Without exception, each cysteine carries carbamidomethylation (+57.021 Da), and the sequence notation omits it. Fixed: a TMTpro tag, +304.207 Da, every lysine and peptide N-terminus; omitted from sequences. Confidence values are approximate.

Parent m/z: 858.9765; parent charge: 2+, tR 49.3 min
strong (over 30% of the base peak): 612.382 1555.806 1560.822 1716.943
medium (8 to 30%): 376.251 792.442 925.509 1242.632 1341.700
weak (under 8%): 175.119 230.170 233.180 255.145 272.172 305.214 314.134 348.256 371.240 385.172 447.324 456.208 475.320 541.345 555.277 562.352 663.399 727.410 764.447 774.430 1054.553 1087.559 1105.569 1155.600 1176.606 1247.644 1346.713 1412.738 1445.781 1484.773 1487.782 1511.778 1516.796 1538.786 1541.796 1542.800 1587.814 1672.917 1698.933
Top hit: AVSTEPTDAAVVPR, very strong
Molecular formula: C68[13C]7H126N18[15N]2O25 | Calculated monoisotopic mass: 1715.9379 Da | Mass error: +0.3 ppm | Matched intensity: 64% | Protein's organism: Rattus norvegicus | Observed mass: 1715.938 Da | Residues whose order the peaks leave open: P6-T7
Assignments:
175.119  y1+
272.172  y2+
371.240  y3+
541.345  y5+
612.382  y6+
727.410  y7+
925.509  y9+
1054.553  y10+
1155.600  y11+
1242.632  y12+
1341.700  y13+
376.251  b1+
475.320  b2+
562.352  b3+
663.399  b4+
792.442  b5+
1105.569  b8+
1176.606  b9+
1247.644  b10+
1346.713  b11+
1445.781  b12+
255.145  y2-NH3+
774.430  b5-H2O+
1087.559  b8-H2O+
348.256  a1+
447.324  a2+
764.447  a5+
1716.943  precursor+
314.134  int PTD
385.172  int PTDA
456.208  int PTDAA
555.277  int PTDAAV
305.214  whole tag

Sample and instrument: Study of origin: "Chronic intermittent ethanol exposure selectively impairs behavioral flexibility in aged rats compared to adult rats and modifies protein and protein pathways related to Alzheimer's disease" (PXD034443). The sample was taken from Rattus norvegicus. Experimental condition: material: hippocampus; time: young adult (8 weeks old at start); tmt mix: ethanol gavage and water gavage rats; fraction: 15. Cleavage enzyme: trypsin. The mass spectrometer was Q Exactive HF.